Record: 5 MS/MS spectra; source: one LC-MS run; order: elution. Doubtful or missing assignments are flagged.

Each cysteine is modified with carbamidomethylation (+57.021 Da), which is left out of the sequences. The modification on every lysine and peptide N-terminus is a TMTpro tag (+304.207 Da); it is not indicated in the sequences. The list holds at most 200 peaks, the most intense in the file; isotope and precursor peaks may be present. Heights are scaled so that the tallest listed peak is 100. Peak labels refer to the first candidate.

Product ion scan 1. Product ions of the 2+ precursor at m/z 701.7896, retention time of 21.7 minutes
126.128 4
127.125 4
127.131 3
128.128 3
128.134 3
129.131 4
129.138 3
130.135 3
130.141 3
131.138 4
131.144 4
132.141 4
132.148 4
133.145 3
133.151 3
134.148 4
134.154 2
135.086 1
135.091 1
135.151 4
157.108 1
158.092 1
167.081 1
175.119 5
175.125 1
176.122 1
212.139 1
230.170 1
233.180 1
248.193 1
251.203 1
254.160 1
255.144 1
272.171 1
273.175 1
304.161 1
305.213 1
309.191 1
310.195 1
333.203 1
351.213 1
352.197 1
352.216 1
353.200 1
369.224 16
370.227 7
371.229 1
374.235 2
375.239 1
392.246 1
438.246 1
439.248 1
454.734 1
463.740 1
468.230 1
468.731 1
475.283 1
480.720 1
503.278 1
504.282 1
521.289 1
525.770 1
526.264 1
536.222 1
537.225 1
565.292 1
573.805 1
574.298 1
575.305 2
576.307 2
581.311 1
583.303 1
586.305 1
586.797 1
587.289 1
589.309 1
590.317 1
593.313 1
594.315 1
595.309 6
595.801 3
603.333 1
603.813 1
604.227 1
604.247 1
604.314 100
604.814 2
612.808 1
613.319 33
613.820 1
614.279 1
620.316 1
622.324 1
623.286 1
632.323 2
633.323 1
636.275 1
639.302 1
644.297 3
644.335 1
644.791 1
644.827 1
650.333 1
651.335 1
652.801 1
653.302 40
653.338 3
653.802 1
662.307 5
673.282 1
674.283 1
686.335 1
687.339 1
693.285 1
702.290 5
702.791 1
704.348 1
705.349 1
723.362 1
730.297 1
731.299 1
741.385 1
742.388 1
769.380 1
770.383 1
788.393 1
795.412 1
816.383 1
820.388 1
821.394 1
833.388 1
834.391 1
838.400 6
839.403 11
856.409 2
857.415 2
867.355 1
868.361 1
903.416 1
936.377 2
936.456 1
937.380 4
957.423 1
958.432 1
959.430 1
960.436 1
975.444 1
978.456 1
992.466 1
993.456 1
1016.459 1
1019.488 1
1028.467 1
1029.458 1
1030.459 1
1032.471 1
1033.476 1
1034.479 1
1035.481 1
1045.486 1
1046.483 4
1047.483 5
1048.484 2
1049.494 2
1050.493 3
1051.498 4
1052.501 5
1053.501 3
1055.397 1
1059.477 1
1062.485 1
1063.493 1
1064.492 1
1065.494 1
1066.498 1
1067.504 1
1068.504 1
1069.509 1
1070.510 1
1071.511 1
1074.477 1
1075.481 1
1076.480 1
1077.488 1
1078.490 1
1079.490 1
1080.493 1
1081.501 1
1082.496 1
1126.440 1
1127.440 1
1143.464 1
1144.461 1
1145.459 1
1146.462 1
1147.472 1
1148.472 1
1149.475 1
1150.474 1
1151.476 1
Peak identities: 369.224 -> y3 | 370.227 -> y3 isotope | 175.119 -> y1 | 132.141 -> tag reporter | 131.144 -> tag reporter | 126.128 -> tag reporter | 132.148 -> tag reporter | 134.148 -> tag reporter | 129.131 -> tag reporter | 127.125 -> tag reporter | 131.138 -> tag reporter | 135.151 -> tag reporter | 130.135 -> tag reporter | 129.138 -> tag reporter | 133.145 -> tag reporter | 128.128 -> tag reporter | 133.151 -> tag reporter | 128.134 -> tag reporter | 127.131 -> tag reporter | 130.141 -> tag reporter | 134.154 -> tag reporter | 575.305 -> y5-H3PO4 | 632.323 -> b3-H3PO4 | 936.377 -> b5-H3PO4 | 633.323 -> b3-H3PO4 isotope | 351.213 -> y3-H2O | 438.246 -> y4-H3PO4 | 503.278 -> b2-H3PO4 | 272.171 -> y2 | 704.348 -> y6-H3PO4 | 352.197 -> y3-NH3 | 769.380 -> b4-H3PO4 | 504.282 -> b2-H3PO4 isotope | 730.297 -> b3 | 176.122 -> y1 isotope | 255.144 -> y2-NH3 | 305.213 -> tag ion | 833.388 -> y7-H3PO4 | 157.108 -> y1-H2O | 652.801 -> parent-H3PO4(2+) | 731.299 -> b3 isotope | 158.092 -> y1-NH3 | 693.285 -> parent-NH3(2+) | 353.200 -> y3-NH3 isotope | 673.282 -> y5 | 536.222 -> y4 | 867.355 -> b4 | 254.160 -> y2-H2O | 371.229 -> y3 2nd isotope | 273.175 -> y2 isotope
What it could be:
* S[+79.9663]EEHS[+79.9663]PPR, 0.90
Calculated monoisotopic mass: 1401.5652 Da
Mass error: -0.4 ppm
Bond coverage: 5 of 7
Residues whose order the peaks leave open: S1-E3

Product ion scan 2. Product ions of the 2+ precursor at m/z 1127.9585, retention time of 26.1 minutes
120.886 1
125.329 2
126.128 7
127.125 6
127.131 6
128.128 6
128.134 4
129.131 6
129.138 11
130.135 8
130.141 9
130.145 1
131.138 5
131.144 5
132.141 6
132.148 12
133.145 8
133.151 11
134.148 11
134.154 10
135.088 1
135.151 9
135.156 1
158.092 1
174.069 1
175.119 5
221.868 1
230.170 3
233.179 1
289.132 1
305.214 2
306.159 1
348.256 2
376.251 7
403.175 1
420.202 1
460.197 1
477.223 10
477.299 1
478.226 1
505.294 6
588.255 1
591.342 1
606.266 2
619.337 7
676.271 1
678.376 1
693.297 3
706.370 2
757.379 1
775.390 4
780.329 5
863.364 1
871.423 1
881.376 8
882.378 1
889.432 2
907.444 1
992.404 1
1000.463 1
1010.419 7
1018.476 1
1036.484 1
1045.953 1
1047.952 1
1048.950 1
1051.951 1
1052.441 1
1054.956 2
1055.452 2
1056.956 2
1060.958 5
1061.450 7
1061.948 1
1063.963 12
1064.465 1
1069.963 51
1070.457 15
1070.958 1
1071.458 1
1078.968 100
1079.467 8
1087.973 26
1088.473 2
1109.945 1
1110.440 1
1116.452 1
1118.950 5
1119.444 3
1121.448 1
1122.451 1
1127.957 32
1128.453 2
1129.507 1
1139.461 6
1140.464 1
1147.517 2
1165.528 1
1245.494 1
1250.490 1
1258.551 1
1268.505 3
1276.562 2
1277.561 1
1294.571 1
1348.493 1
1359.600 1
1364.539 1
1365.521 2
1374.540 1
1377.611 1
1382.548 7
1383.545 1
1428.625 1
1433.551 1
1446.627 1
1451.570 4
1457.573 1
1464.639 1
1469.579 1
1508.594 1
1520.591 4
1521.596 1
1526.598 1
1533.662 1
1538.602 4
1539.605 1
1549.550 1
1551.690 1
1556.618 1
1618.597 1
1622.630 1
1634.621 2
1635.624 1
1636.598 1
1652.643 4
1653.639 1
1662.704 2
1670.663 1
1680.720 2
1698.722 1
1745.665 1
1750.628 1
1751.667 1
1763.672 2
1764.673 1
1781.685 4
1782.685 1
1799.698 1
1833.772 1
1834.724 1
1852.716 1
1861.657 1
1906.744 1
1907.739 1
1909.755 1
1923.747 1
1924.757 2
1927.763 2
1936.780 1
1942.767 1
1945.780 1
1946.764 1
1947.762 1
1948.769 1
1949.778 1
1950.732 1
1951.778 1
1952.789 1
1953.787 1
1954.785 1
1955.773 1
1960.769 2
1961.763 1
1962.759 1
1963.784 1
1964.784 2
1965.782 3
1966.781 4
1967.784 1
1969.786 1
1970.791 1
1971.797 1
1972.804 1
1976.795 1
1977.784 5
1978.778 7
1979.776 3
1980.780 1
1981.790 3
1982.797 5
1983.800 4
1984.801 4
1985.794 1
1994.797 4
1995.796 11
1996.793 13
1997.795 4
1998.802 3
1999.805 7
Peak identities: 1078.968 -> parent-H3PO4(2+) | 1127.957 -> parent(2+) | 132.148 -> tag reporter | 129.138 -> tag reporter | 133.151 -> tag reporter | 134.148 -> tag reporter | 477.223 -> y4 | 134.154 -> tag reporter | 135.151 -> tag reporter | 130.141 -> tag reporter | 130.135 -> tag reporter | 881.376 -> y8 | 133.145 -> tag reporter | 1079.467 -> parent-H3PO4(2+) isotope | 376.251 -> b1 | 126.128 -> tag reporter | 619.337 -> b3 | 1382.548 -> y12 | 1010.419 -> y9 | 128.128 -> tag reporter | 1139.461 -> y10 | 127.125 -> tag reporter | 505.294 -> b2 | 127.131 -> tag reporter | 129.131 -> tag reporter | 132.141 -> tag reporter | 175.119 -> y1 | 131.144 -> tag reporter | 1118.950 -> parent-H2O(2+) | 131.138 -> tag reporter | 780.329 -> y7 | 128.134 -> tag reporter | 775.390 -> b5-H3PO4 | 1652.643 -> y15-H3PO4 | 1781.685 -> y16-H3PO4 | 1538.602 -> y14-H3PO4 | 1451.570 -> y13-H3PO4 | 1119.444 -> parent-H2O(2+) isotope | 693.297 -> y6 | 1268.505 -> y11 | 305.214 -> tag ion | 706.370 -> b4 | 1365.521 -> y12-NH3 | 1276.562 -> b9-H3PO4 | 348.256 -> a1 | 1680.720 -> b13-H3PO4 | 606.266 -> y5 | 889.432 -> b6-H3PO4 | 1147.517 -> b8-H3PO4 | 1128.453 -> parent(2+) isotope | 1250.490 -> y11-H2O | 403.175 -> y3-NH3 | 1018.476 -> b7-H3PO4 | 306.159 -> y2 | 992.404 -> y9-H2O | 1121.448 -> y10-H2O | 158.092 -> y1-NH3 | 289.132 -> y2-NH3 | 477.299 -> a2 | 1374.540 -> b9 | 678.376 -> a4 | 591.342 -> a3 | 1116.452 -> b7 | 1861.657 -> y16-H2O | 1245.494 -> b8 | 863.364 -> y8-H2O | 1377.611 -> b10-H3PO4 | 1364.539 -> y12-H2O | 420.202 -> y3 | 460.197 -> y4-NH3 | 1653.639 -> y15-H3PO4 isotope | 1750.628 -> y15 | 1383.545 -> y12 isotope | 882.378 -> y8 isotope | 1539.605 -> y14-H3PO4 isotope | 1782.685 -> y16-H3PO4 isotope | 1140.464 -> y10 isotope | 478.226 -> y4 isotope | 1457.573 -> b10-H2O | 1549.550 -> y13 | 676.271 -> y6-NH3 | 1464.639 -> b11-H3PO4 | 588.255 -> y5-H2O | 130.145 -> tag reporter | 1122.451 -> y10-H2O isotope | 1277.561 -> b9-H3PO4 isotope | 135.156 -> tag reporter
What it could be:
* AENSS[+79.9663]NEEETSSEGNMR, 0.98
Calculated monoisotopic mass: 2253.9018 Da
Mass error: +0.3 ppm
Bond coverage: 16 of 16
Residues whose order the peaks leave open: none

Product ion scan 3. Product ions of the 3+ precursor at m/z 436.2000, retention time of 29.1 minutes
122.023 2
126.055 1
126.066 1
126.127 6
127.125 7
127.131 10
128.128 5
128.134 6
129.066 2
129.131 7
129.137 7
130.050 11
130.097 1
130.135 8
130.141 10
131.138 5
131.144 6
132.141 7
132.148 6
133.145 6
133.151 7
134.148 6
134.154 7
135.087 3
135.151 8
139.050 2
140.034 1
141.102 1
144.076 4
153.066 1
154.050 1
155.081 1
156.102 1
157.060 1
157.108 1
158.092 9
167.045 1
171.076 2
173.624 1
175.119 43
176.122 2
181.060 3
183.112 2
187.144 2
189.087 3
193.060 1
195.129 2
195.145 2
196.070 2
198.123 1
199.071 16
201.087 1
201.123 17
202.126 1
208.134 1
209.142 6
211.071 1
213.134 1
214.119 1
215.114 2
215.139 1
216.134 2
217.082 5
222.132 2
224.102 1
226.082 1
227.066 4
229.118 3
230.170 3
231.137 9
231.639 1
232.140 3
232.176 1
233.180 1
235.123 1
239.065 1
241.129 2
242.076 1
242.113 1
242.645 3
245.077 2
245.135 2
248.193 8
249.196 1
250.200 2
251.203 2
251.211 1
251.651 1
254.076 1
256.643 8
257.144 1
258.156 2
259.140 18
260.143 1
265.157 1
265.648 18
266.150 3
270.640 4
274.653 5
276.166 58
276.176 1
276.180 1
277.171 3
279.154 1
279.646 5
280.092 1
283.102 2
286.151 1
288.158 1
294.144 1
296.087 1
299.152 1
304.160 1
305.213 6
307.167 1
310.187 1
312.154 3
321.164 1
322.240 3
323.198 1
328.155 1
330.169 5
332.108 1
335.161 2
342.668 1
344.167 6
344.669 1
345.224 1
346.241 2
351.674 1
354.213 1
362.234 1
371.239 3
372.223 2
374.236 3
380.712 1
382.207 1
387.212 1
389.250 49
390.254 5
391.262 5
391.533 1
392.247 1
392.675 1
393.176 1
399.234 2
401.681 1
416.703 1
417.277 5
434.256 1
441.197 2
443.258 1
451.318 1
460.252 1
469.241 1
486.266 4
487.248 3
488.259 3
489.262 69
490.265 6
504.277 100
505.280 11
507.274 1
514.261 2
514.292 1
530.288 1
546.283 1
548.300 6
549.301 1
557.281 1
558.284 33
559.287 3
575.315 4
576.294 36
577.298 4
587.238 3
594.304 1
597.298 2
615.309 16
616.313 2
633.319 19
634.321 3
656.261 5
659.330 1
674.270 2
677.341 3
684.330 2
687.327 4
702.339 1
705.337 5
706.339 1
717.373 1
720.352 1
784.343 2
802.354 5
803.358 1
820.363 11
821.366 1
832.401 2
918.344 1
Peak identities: 504.277 -> y4 | 489.262 -> b2-H3PO4 | 276.166 -> y2 | 389.250 -> y3 | 175.119 -> y1 | 576.294 -> b3-H3PO4 | 633.319 -> y5 | 259.140 -> y2-NH3 | 201.123 -> DI-CO internal | 199.071 -> SE-H2O internal | 615.309 -> y5-H2O | 820.363 -> b5-H3PO4 | 505.280 -> y4 isotope | 127.131 -> tag reporter | 130.141 -> tag reporter | 158.092 -> y1-NH3 | 130.135 -> tag reporter | 135.151 -> tag reporter | 129.137 -> tag reporter | 134.154 -> tag reporter | 129.131 -> tag reporter | 133.151 -> tag reporter | 132.141 -> tag reporter | 127.125 -> tag reporter | 126.127 -> tag reporter | 132.148 -> tag reporter | 134.148 -> tag reporter | 131.144 -> tag reporter | 490.265 -> b2-H3PO4 isotope | 305.213 -> tag ion | 133.145 -> tag reporter | 128.134 -> tag reporter | 656.261 -> b3-H2O | 128.128 -> tag reporter | 705.337 -> b4-H3PO4 | 131.138 -> tag reporter | 390.254 -> y3 isotope | 217.082 -> SE internal | 227.066 -> ED-H2O internal | 486.266 -> y4-H2O | 577.298 -> b3-H3PO4 isotope | 487.248 -> y4-NH3 | 634.321 -> y5 isotope | 371.239 -> y3-H2O | 587.238 -> b2 | 189.087 -> SE-CO internal | 277.171 -> y2 isotope | 229.118 -> DI internal | 195.129 -> y3(2+) | 616.313 -> y5-H2O isotope | 187.144 -> IT-CO internal | 245.077 -> ED internal | 372.223 -> y3-NH3 | 674.270 -> b3 | 258.156 -> y2-H2O | 176.122 -> y1 isotope | 157.108 -> y1-H2O | 215.139 -> IT internal | 821.366 -> b5-H3PO4 isotope | 702.339 -> y6-H2O | 720.352 -> y6 | 332.108 -> DSE internal | 260.143 -> y2-NH3 isotope | 706.339 -> b4-H3PO4 isotope | 202.126 -> DI-CO internal isotope | 918.344 -> b5 | 351.674 -> y6-H2O(2+)
What it could be:
* S[+79.9663]DSEDITR, 0.99
Calculated monoisotopic mass: 1305.5774 Da
Mass error: +0.6 ppm
Bond coverage: 6 of 7
Residues whose order the peaks leave open: S1-D2

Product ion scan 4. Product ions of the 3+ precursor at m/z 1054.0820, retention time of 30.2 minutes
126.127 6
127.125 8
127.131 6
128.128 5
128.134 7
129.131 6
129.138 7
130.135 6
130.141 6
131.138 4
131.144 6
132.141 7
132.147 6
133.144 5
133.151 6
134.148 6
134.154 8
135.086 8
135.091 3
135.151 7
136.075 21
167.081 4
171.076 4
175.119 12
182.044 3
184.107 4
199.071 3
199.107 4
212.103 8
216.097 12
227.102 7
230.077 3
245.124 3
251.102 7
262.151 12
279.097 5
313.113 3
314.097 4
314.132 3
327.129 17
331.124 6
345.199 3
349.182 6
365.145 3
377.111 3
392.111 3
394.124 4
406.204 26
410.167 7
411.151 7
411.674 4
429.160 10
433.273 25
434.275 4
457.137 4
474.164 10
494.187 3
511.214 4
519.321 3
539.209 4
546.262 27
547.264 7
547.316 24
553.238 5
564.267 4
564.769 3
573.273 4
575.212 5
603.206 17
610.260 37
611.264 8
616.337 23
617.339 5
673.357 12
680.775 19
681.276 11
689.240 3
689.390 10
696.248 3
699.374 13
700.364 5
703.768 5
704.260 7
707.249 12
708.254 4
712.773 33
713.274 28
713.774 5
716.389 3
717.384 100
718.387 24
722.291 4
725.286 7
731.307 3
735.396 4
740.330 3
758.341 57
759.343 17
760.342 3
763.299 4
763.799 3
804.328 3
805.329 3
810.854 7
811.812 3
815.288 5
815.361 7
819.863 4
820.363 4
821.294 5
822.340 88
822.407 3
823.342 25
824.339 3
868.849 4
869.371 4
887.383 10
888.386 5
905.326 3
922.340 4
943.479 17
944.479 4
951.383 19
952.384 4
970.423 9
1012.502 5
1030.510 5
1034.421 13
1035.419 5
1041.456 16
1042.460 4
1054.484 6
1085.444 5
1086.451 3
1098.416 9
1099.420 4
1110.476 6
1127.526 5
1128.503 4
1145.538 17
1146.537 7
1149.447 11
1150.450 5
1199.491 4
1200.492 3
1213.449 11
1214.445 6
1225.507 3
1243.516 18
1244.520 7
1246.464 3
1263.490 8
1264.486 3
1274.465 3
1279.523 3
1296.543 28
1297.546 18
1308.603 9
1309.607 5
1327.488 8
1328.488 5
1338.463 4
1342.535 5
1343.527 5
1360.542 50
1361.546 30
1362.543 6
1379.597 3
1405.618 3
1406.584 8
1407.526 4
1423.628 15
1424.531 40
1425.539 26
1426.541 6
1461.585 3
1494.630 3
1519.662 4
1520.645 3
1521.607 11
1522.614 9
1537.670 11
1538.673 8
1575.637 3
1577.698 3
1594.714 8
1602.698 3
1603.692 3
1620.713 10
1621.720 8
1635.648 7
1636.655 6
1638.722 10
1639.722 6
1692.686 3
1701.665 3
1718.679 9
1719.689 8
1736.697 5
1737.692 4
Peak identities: 717.384 -> b4-H3PO4 | 822.340 -> y8 | 758.341 -> y8-CH4SO | 1360.542 -> y13-CH4SO | 1424.531 -> y13 | 610.260 -> y6 | 712.773 -> y13(2+) | 1361.546 -> y13-CH4SO isotope | 713.274 -> y13(2+) isotope | 546.262 -> y6-CH4SO | 406.204 -> y4 | 1425.539 -> y13 isotope | 433.273 -> b1 | 823.342 -> y8 isotope | 718.387 -> b4-H3PO4 isotope | 547.316 -> b2 | 616.337 -> b3-H3PO4 | 136.075 -> Imm-Y | 680.775 -> y13-CH4SO(2+) | 951.383 -> y9 | 1243.516 -> b8 | 327.129 -> PND internal | 1145.538 -> b8-H3PO4 | 603.206 -> PNDM[+15.9949]E internal | 943.479 -> b6-H3PO4 | 759.343 -> y8-CH4SO isotope | 1041.456 -> b6 | 1423.628 -> b10-H3PO4 | 1034.421 -> y10-CH4SO | 262.151 -> y2 | 707.249 -> PESDYD internal | 216.097 -> NT internal | 175.119 -> y1 | 1149.447 -> y11-CH4SO | 681.276 -> y13-CH4SO(2+) isotope | 1521.607 -> b10 | 1537.670 -> b11-H3PO4 | 1213.449 -> y11 | 1638.722 -> b12-H3PO4 | 887.383 -> y9-CH4SO | 429.160 -> PESD internal | 474.164 -> PNDM[+15.9949] internal | 1308.603 -> b9-H3PO4 | 1718.679 -> b12-H2O | 1098.416 -> y10 | 1522.614 -> b10 isotope | 1538.673 -> b11-H3PO4 isotope | 212.103 -> PN internal | 611.264 -> y6 isotope | 1406.584 -> b9 | 1719.689 -> b12-H2O isotope | 1263.490 -> y12-CH4SO | 127.125 -> tag reporter | 1327.488 -> y12 | 134.154 -> tag reporter | 132.141 -> tag reporter | 227.102 -> PE internal | 1244.520 -> b8 isotope | 1146.537 -> b8-H3PO4 isotope | 815.361 -> b4 | 135.151 -> tag reporter | 725.286 -> y7 | 128.134 -> tag reporter | 1635.648 -> b11 | 251.102 -> DY-CO internal | 547.264 -> y6-CH4SO isotope | 129.138 -> tag reporter | 704.260 -> y13-NH3(2+) | 331.124 -> DNT internal | 130.135 -> tag reporter | 131.144 -> tag reporter | 126.127 -> tag reporter | 1362.543 -> y13-CH4SO 2nd isotope | 129.131 -> tag reporter | 130.141 -> tag reporter | 1110.476 -> b7-H2O | 134.148 -> tag reporter | 1639.722 -> b12-H3PO4 isotope | 349.182 -> y3 | 133.151 -> tag reporter | 127.131 -> tag reporter | 1426.541 -> y13 2nd isotope | 132.147 -> tag reporter | 1636.655 -> b11 isotope | 1214.445 -> y11 isotope | 888.386 -> y9-CH4SO isotope | 703.768 -> y13-H2O(2+) | 1030.510 -> b7-H3PO4 | 279.097 -> DY internal | 1035.419 -> y10-CH4SO isotope | 1309.607 -> b9-H3PO4 isotope | 1150.450 -> y11-CH4SO isotope | 617.339 -> b3-H3PO4 isotope | 133.144 -> tag reporter | 1328.488 -> y12 isotope | 553.238 -> y5 | 1736.697 -> b12 | 713.774 -> y13(2+) 2nd isotope | 128.128 -> tag reporter | 199.107 -> TP internal | 952.384 -> y9 isotope | 1737.692 -> b12 isotope | 944.479 -> b6-H3PO4 isotope | 1407.526 -> y13-NH3 | 763.299 -> y14(2+) | 1099.420 -> y10 isotope | 411.674 -> y8(2+) | 1042.460 -> b6 isotope | 184.107 -> PN-CO internal | 708.254 -> PESDYD internal isotope | 394.124 -> DYD internal | 131.138 -> tag reporter | 434.275 -> b1 isotope | 1225.507 -> b8-H2O | 763.799 -> y14(2+) isotope | 1461.585 -> y14-CH4SO | 804.328 -> y8-H2O | 494.187 -> YDNT internal | 1264.486 -> y12-CH4SO isotope | 313.113 -> DNT-H2O internal | 377.111 -> NDM[+15.9949] internal | 519.321 -> a2 | 824.339 -> y8 2nd isotope | 760.342 -> y8-CH4SO 2nd isotope | 811.812 -> y15-NH3(2+) | 245.124 -> y2-NH3 | 805.329 -> y8-H2O isotope | 314.132 -> PES internal | 230.077 -> DN internal | 392.111 -> DM[+15.9949]E internal | 1575.637 -> y15-CH4SO
What it could be:
* QNS[+79.9663]TPESDYDNTPNDM[+15.9949]EPDGM[+15.9949]GSSR, 0.65
* QNST[+79.9663]PESDYDNTPNDM[+15.9949]EPDGM[+15.9949]GSSR, 0.35
Positional isomers that this scan does not fully resolve.

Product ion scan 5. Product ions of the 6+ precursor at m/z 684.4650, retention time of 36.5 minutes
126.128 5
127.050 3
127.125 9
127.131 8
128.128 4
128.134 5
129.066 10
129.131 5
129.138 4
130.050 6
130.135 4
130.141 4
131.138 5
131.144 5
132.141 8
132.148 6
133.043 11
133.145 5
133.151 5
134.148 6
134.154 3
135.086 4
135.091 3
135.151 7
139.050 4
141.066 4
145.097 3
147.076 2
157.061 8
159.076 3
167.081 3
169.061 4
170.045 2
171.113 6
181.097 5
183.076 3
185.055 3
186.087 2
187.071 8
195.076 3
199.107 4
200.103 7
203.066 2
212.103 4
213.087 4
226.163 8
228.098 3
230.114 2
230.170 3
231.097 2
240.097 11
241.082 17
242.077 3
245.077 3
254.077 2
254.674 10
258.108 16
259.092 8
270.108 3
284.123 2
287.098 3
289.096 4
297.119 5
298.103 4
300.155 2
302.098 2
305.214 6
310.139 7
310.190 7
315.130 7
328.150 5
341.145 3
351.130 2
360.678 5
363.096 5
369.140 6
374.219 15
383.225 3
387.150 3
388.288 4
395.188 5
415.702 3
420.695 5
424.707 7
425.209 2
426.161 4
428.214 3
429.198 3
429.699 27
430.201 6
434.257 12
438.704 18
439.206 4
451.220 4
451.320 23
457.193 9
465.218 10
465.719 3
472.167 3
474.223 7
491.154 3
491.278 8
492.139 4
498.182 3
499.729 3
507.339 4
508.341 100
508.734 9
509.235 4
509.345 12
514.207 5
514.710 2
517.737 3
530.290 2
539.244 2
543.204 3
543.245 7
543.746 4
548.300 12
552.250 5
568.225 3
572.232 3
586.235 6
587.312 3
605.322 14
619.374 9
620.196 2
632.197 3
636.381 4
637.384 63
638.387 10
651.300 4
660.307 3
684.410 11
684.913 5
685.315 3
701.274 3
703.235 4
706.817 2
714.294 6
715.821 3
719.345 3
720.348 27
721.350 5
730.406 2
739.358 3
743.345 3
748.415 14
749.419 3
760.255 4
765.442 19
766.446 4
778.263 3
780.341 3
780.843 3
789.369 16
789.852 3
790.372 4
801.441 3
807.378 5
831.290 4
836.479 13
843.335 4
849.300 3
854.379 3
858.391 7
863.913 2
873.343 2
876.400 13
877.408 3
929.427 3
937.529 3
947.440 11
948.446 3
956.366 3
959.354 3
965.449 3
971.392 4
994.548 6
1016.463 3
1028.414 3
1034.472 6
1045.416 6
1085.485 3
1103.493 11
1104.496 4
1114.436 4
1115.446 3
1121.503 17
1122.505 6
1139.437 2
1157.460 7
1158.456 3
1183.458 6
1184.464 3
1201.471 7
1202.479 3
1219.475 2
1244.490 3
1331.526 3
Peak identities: 508.341 -> y2 | 637.384 -> y3 | 720.348 -> b5 | 451.320 -> y1 | 765.442 -> y4 | 241.082 -> EE-H2O internal | 1121.503 -> b10-H3PO4 | 258.108 -> EQ internal | 789.369 -> b6-H3PO4 | 374.219 -> y4-H2O(2+) | 605.322 -> b4 | 748.415 -> y4-NH3 | 876.400 -> b7-H3PO4 | 836.479 -> y5 | 509.345 -> y2 isotope | 548.300 -> b3 | 434.257 -> b1 | 240.097 -> EQ-H2O internal | 133.043 -> Imm-C(cam) | 947.440 -> b8-H3PO4 | 638.387 -> y3 isotope | 129.066 -> GA internal | 254.674 -> y2(2+) | 127.125 -> tag reporter | 619.374 -> y3-H2O | 457.193 -> PTEE internal | 127.131 -> tag reporter | 187.071 -> GE internal | 259.092 -> EE internal | 132.141 -> tag reporter | 226.163 -> y1(2+) | 491.278 -> b2 | 315.130 -> EQG internal | 200.103 -> AQ internal | 310.139 -> PTE-H2O internal | 1201.471 -> b10-H2O | 135.151 -> tag reporter | 310.190 -> y3-H2O(2+) | 134.148 -> tag reporter | 586.235 -> PTEEE internal | 714.294 -> PTEEEQ internal | 1034.472 -> b9-H3PO4 | 132.148 -> tag reporter | 1045.416 -> b8 | 1122.505 -> b10-H3PO4 isotope | 369.140 -> EEQ-H2O internal | 994.548 -> y7 | 305.214 -> tag ion | 171.113 -> IG internal | 363.096 -> CSD internal | 133.145 -> tag reporter | 133.151 -> tag reporter | 131.144 -> tag reporter | 128.134 -> tag reporter | 807.378 -> y13(2+) | 297.119 -> EQG-H2O internal | 126.128 -> tag reporter | 129.131 -> tag reporter | 131.138 -> tag reporter | 328.150 -> PTE internal | 181.097 -> PT-H2O internal | 721.350 -> b5 isotope | 169.061 -> GE-H2O internal | 212.103 -> GTA-H2O internal | 1114.436 -> b9-H2O | 213.087 -> TE-H2O internal | 289.096 -> GAC internal | 128.128 -> tag reporter | 199.107 -> PT internal | 130.135 -> tag reporter | 141.066 -> SA-H2O internal | 766.446 -> y4 isotope | 130.141 -> tag reporter | 790.372 -> b6-H3PO4 isotope | 129.138 -> tag reporter | 492.139 -> CSDE internal | 134.154 -> tag reporter | 383.225 -> y4(2+) | 245.077 -> DE internal | 1202.479 -> b10-H2O isotope | 749.419 -> y4-NH3 isotope | 948.446 -> b8-H3PO4 isotope | 587.312 -> b4-H2O | 159.076 -> SA internal | 185.055 -> SD-H2O internal | 287.098 -> GGGD internal | 877.408 -> b7-H3PO4 isotope | 428.214 -> QGEI internal | 387.150 -> EEQ internal | 956.366 -> b7-H2O | 937.529 -> y6 | 743.345 -> y11(2+) | 1115.446 -> b9-H2O isotope | 203.066 -> SD internal | 1219.475 -> b10 | 863.913 -> y14(2+) | 186.087 -> QG internal | 530.290 -> b3-H2O | 231.097 -> TE internal | 230.114 -> GTA internal | 302.098 -> DEG internal | 300.155 -> GEI internal
What it could be:
* EGGGDS[+79.9663]SASSPTEEEQEQGEIGACSDEGTAQEGK, 0.50
* EGGGDSS[+79.9663]ASSPTEEEQEQGEIGACSDEGTAQEGK, 0.50
Positional isomers that this scan does not fully resolve.

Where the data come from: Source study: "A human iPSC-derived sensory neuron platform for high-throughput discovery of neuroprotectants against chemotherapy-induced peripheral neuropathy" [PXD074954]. The biological source of the sample is Homo sapiens. Experimental condition: run type: fraction series; extract: Fe-NTA phosphopeptide enrichment; fraction: 5. The protease used was trypsin. MS/MS on Orbitrap Ascend, fragmentation by HCD.